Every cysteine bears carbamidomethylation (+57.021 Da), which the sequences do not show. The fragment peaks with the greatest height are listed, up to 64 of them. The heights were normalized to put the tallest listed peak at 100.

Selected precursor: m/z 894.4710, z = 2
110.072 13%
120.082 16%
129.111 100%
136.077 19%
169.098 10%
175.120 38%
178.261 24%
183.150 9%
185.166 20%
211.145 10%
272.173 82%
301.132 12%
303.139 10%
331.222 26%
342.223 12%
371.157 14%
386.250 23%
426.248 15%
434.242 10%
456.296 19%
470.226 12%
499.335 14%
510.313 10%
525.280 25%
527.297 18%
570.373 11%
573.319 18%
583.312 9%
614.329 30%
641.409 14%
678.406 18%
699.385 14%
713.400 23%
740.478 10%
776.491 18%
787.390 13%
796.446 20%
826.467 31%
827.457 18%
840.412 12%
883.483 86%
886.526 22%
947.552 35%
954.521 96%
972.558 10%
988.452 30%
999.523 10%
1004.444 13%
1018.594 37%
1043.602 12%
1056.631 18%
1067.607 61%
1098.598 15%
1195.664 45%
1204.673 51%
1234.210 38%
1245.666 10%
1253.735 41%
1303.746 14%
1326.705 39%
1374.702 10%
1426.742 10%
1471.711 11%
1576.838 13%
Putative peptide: LGYGAMQLAGPGVFGPPR - 0.99
Modified residues: none
Backbone bonds with an ion: 10 of 17
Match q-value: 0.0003
Protein's organism: Rhizobium etli
Matched peaks: 120.082 [immonium F], 136.077 [immonium Y], 175.120 [y1], 272.173 [y2], 426.248 [y4], 573.319 [y5], 826.467 [y8], 883.483 [y9], 954.521 [y10], 1067.607 [y11], 1195.664 [y12], 1326.705 [y13]
Another precursor seems to contribute: WNLEFTAVQPNLAER (2+, m/z 894.46): 301.132 [b2], 699.385 [y6], 1098.598 [y10], 1245.666 [y11], 1374.702 [y12]

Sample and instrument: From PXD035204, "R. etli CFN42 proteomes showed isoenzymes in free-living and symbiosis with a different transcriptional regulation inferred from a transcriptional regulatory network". Sample organism: Rhizobium etli CFN 42. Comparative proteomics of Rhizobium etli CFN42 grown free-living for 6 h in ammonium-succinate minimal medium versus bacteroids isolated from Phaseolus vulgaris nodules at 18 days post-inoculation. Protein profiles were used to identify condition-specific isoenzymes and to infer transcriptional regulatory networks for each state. Experimental condition: strain: CFN42; material: bacteroids from root nodules; setting: symbiosis with Phaseolus vulgaris; time: 18 days post-inoculation. The protease here was trypsin. The mass spectrometer used was LTQ, with HCD as the fragmentation method.